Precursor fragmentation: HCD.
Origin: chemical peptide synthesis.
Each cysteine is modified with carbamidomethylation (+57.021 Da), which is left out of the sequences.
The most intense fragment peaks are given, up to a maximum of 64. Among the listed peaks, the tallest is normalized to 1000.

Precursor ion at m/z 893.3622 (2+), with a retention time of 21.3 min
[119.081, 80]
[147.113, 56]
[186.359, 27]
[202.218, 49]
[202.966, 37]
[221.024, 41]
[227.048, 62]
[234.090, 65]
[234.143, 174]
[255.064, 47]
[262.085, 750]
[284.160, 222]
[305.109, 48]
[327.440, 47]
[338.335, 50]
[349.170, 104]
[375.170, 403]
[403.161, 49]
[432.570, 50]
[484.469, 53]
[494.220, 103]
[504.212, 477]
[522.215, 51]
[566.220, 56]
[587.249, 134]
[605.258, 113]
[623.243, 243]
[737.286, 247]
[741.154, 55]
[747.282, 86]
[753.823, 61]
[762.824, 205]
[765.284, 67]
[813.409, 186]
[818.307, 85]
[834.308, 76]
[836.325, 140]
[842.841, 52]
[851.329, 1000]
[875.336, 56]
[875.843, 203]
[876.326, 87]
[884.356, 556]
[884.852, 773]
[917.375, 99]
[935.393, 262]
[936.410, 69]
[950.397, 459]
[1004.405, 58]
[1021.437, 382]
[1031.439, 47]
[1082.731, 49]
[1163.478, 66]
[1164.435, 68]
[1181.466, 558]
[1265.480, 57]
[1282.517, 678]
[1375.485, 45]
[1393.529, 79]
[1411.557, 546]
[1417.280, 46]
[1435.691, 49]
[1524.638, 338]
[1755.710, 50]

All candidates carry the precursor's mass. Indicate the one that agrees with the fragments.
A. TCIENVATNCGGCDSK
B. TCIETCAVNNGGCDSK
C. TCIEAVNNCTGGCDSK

TCIETCAVNNGGCDSK, labeled B. The b and y ions that match come to 14 for A, 23 for B and 14 for C.

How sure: very high
Identified fragments:
147.113,y1
234.090,a2
234.143,y2
262.085,b2
349.170,y3
375.170,b3
403.161,int. CIE
504.212,b4
566.220,y5
587.249,b5-18
605.258,b5
623.243,y6
737.286,y7
747.282,b6-18
753.823,y14-18^2+
762.824,y14^2+
765.284,b6
818.307,b7-18
834.308,y8-17
836.325,b7
842.841,y15^2+
851.329,y8
884.356,p-18^2+
884.852,p-17^2+
917.375,b8-18
935.393,b8
950.397,y9
1004.405,y10-17
1021.437,y10
1031.439,b9-18
1163.478,b10
1164.435,y11-17
1181.466,y11
1265.480,y12-17
1282.517,y12
1393.529,y13-18
1411.557,y13
1524.638,y14